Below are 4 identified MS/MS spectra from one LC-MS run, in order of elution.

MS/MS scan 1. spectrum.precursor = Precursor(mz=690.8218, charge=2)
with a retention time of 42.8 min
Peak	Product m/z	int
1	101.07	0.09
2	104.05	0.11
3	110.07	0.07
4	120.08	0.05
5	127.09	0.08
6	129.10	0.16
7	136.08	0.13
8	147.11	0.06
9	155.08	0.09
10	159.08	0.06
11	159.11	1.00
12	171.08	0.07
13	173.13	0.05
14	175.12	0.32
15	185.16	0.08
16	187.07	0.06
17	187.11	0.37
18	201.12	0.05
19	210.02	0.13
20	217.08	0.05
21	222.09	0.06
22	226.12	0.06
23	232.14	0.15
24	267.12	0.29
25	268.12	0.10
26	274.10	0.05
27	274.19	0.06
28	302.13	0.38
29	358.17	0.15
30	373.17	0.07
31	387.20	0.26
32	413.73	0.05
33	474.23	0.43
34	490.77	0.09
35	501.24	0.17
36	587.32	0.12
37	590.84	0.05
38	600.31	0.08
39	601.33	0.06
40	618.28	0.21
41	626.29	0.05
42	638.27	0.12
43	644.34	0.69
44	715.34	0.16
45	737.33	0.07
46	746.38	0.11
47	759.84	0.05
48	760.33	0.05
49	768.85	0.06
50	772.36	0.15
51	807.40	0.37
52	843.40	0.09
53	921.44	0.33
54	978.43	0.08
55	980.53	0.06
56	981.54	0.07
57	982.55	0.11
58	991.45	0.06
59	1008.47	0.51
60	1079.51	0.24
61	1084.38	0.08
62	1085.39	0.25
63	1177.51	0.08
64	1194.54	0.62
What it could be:
- SVN[+0.9840]ASNYGLSPDR [firm, 99%]
Order taken from the database: S1-V2, P11-D12
Assigned peaks:
imm(Y) 136.08
internal-AS 159.08
a2 159.11
internal-LS-CO 173.13
y1 175.12
internal-N[+0.9840]A 187.07
b2 187.11
internal-LS 201.12
internal-N[+0.9840]AS 274.10
b3 302.13
b4 373.17
y3 387.20
y4 474.23
y5 587.32
y6 644.34
y7 807.40
y8 921.44
y9-NH3 991.45
y9 1008.47
y10 1079.51
y11-NH3 1177.51
y11 1194.54

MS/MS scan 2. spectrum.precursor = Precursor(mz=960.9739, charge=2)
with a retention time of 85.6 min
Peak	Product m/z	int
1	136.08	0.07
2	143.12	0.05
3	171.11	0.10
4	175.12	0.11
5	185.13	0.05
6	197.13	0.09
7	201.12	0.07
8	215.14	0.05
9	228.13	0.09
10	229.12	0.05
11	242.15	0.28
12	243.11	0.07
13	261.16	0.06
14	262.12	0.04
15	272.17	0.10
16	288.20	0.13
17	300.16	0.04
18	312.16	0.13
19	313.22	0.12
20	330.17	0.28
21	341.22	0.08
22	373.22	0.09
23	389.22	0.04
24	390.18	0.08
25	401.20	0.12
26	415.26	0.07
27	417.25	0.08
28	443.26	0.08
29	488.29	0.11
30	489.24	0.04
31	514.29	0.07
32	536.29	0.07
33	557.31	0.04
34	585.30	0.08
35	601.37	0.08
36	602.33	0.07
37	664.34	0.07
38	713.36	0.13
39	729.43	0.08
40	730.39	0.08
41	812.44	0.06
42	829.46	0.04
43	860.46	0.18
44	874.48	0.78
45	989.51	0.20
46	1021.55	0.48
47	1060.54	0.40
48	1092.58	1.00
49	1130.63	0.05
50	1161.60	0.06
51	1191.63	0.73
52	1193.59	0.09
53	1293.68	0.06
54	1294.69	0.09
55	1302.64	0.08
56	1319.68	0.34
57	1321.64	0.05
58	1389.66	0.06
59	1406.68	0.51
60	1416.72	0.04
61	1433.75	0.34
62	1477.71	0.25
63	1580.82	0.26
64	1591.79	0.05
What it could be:
- LTDLASQMAEMQLAELR at M+1 [good, 90%]
Order taken from the database: L1-T2, S6-M8
Assigned peaks:
y1 175.12
b2-H2O 197.13
b2 215.14
y2 288.20
internal-DLA 300.16
b3-H2O 312.16
b3 330.17
internal-TDLA 401.20
a4 415.26
y3 417.25
b4 443.26
y4 488.29
b5 514.29
y5 601.37
y6 729.43
y7 860.46
y8 989.51
y9 1060.54
y12-NH3 1389.66
y12 1406.68
y13 1477.71

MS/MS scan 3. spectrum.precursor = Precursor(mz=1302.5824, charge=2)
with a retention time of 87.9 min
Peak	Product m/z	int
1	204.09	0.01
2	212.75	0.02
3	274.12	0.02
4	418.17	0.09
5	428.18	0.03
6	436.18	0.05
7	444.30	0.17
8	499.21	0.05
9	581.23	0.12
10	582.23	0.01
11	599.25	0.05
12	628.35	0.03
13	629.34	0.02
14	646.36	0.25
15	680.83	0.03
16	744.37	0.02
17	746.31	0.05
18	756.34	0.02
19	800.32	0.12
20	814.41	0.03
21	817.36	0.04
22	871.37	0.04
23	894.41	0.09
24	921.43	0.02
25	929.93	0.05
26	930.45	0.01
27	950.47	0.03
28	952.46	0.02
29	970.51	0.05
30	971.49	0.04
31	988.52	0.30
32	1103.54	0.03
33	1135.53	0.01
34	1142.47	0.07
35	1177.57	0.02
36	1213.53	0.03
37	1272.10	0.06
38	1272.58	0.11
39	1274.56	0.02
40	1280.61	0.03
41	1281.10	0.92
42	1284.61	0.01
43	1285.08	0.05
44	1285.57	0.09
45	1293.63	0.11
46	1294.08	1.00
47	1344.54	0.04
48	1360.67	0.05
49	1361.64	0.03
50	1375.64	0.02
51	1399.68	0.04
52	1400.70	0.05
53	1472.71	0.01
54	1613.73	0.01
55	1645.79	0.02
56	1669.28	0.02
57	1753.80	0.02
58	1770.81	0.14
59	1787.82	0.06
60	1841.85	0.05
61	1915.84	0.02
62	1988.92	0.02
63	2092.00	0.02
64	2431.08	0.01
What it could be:
- [+43.0058]-GSFTYFAPSNEAWDNLDSDIRR [good, 90%]
Order taken from the database: G1-F3, P8-E11, A12-W13, N15-D17, S18-D19, I20-R22
Assigned peaks:
b4-H2O 418.17
internal-PSNE 428.18
b4 436.18
y3 444.30
internal-SFTY 499.21
b5-H2O 581.23
b5 599.25
y5-H2O 628.35
y5-NH3 629.34
y5 646.36
y11^2+ 680.83
y6-NH3 744.37
b6 746.31
b7 817.36
y15^2+ 894.41
y16-NH3^2+ 921.43
y16^2+ 929.93
y8-H2O 970.51
y8-NH3 971.49
y8 988.52
y9 1103.54
y19^2+ 1135.53
y10-NH3 1272.58
parent-NH3^2+ 1294.08
y11 1360.67
y15-NH3 1770.81
y15 1787.82
y16-NH3 1841.85
y17-NH3 1988.92

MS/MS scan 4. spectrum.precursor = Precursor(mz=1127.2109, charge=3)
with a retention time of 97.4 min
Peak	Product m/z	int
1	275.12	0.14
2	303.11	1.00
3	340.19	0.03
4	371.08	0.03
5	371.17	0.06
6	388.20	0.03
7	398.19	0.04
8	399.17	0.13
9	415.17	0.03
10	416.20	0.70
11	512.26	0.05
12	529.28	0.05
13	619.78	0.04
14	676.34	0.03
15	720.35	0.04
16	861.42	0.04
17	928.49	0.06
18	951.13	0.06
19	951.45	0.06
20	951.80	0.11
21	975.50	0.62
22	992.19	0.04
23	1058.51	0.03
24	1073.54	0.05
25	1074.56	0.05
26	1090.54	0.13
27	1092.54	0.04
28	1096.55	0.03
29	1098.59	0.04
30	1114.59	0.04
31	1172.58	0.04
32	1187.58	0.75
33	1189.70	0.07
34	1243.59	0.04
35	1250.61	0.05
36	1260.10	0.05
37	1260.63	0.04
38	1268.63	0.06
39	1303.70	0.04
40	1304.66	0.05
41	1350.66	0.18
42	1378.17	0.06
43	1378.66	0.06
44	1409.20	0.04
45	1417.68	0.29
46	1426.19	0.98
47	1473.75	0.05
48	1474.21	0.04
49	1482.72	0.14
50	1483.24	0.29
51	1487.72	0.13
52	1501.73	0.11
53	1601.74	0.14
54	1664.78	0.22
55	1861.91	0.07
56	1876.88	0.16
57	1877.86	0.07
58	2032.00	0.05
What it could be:
- NGMIIPSMYNNLGLFINHYPN[+0.9840]GVVTVNC[+57.0215]AR [good, 90%]
Order taken from the database: N1-M3, P6-M8, Y9-L12, G13-L14, F15-I16, G22-V24, T25-R30
Assigned peaks:
a3 275.12
b3 303.11
a4 388.20
b4-H2O 398.19
b4-NH3 399.17
internal-NHY 415.17
b4 416.20
b5-NH3 512.26
b5 529.28
y6 720.35
y9 975.50
y10 1090.54
y11 1187.58
y22-NH3^2+ 1260.10
y22^2+ 1268.63
y12 1350.66
y25-NH3^2+ 1417.68
y25^2+ 1426.19
y26-H2O^2+ 1473.75
y26-NH3^2+ 1474.21
y26^2+ 1482.72
y13 1487.72
b14-NH3 1501.73
y14 1601.74
y16 1861.91
y18 2032.00

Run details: The sample material stems from Homo sapiens. Experimental condition: material: lung tissue; clinical group: lung adenocarcinoma tumor; method: nanoLC-MS/MS, Q Exactive Plus, data-dependent, label-free. Proteins were subjected to digestion with trypsin. Tandem mass spectra were obtained by HCD.